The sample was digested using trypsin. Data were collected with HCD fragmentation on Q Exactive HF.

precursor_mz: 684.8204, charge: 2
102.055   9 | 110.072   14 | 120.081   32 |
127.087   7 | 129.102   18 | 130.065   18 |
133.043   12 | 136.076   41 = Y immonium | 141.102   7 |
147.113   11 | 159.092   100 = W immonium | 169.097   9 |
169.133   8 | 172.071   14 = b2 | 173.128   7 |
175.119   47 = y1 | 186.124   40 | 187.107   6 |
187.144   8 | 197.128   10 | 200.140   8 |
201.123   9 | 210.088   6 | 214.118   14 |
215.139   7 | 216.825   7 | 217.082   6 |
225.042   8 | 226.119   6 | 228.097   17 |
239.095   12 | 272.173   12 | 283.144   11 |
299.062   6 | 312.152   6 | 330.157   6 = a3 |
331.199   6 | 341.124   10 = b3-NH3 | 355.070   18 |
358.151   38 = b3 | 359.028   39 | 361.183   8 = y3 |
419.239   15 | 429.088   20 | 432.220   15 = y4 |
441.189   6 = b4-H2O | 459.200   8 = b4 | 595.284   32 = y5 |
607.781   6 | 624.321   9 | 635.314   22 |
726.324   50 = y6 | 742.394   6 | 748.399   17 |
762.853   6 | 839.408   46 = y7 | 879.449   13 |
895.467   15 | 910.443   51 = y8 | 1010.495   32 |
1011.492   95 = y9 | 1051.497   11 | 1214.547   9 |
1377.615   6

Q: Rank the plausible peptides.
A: NGWTALMYAADR
Probability: 99%
Next best: none

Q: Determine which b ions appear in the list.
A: b2, b3 and b4.